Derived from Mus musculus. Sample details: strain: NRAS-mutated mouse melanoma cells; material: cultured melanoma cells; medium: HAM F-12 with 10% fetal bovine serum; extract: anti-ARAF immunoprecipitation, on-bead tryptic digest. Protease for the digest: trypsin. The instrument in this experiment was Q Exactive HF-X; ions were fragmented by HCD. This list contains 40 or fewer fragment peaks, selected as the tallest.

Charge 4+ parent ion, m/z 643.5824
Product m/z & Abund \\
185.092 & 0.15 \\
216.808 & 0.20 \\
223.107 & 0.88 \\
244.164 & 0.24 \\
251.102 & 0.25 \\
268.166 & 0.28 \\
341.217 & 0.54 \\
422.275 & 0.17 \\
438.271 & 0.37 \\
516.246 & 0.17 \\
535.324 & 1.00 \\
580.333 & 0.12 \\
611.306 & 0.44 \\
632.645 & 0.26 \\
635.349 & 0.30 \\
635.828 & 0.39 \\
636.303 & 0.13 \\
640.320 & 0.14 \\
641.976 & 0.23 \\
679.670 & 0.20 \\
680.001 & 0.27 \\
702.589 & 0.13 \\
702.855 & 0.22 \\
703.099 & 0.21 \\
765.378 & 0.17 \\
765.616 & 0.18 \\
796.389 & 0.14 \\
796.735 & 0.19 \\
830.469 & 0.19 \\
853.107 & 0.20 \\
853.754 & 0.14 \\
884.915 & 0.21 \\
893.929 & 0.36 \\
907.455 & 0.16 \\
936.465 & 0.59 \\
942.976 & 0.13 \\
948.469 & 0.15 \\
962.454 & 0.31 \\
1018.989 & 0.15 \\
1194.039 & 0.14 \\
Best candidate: SPYGKGPPFNQERGPSSHLPPPPK (confidence 0.90)
Calculated monoisotopic mass: 2570.3030 Da; Error: -1.0 ppm; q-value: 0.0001; Protein match: Protein PRRC2C (Prrc2c, Q3TLH4); Protein positions: 389-412; Protein's organism: Mus musculus; Precursor neutral mass: 2570.300 Da
Fragment annotation: b2+ at 185.09, y2+ at 244.16, y5++ at 268.17, y3+ at 341.22, y4+ at 438.27, b5-NH3+ at 516.25, y5+ at 535.32, y12++ at 635.35, b18+++ at 641.98, b19+++ at 679.67, b19+++ 13C at 680.00, b17-H2O++ at 884.92, b17++ at 893.93, y17++ at 942.98, b18++ at 962.45, b19++ at 1018.99